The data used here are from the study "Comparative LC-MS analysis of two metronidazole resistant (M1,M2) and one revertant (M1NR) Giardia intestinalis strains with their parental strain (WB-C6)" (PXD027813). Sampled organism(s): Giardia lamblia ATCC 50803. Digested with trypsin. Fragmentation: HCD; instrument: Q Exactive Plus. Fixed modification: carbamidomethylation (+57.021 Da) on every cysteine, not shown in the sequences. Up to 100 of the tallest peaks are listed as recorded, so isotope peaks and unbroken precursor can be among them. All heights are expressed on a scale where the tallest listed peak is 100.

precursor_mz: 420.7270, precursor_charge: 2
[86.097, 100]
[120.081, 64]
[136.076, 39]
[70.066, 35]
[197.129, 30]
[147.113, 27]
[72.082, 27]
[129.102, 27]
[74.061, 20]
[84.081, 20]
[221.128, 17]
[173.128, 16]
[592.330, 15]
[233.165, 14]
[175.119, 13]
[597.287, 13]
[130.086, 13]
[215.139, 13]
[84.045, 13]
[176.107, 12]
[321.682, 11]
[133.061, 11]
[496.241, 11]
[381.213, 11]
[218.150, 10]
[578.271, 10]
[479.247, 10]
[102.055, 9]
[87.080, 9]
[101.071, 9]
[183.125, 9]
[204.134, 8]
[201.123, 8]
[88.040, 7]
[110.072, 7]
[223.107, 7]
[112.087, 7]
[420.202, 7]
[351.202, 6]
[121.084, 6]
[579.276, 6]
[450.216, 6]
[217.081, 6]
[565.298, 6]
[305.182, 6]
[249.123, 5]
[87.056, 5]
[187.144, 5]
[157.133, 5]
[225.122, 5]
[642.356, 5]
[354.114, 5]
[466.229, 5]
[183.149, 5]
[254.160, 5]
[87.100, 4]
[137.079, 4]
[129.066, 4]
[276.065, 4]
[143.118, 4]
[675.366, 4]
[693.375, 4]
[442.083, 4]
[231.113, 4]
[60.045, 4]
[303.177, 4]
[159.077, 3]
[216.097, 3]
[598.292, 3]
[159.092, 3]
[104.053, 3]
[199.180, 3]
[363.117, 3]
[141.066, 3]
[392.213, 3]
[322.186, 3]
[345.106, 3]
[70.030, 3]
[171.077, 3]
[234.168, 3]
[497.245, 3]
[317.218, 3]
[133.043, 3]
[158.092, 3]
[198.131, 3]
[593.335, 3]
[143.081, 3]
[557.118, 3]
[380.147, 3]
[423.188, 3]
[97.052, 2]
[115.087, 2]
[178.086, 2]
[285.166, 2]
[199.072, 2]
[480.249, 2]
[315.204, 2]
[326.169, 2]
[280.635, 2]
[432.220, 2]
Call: FTISSTGK
Match probability: 99%
Next best: n/a
Modified residues: none
Chemical formula: C37H61N9O13
Precursor error: +0.7 ppm
Explained intensity: 40%
Backbone bonds with an ion: 7 of 7
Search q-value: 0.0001
Protein's organism: Giardia intestinalis
Neutral mass: 839.439 Da
Order not fixed by the main ion series: none
Peak annotations: [(86.097, "imm L/I"), (120.081, "imm F"), (147.113, "y1"), (129.102, "y1-H2O"), (74.061, "imm T"), (84.081, "imm K-NH3"), (221.128, "a2"), (592.330, "y6"), (130.086, "y1-NH3"), (479.247, "y5"), (204.134, "y2"), (121.084, "imm F isotope"), (305.182, "y3"), (249.123, "b2"), (87.100, "imm L/I isotope"), (675.366, "y7-H2O"), (693.375, "y7"), (231.113, "b2-H2O"), (60.045, "imm S"), (392.213, "y4"), (593.335, "y6 isotope"), (480.249, "y5 isotope")]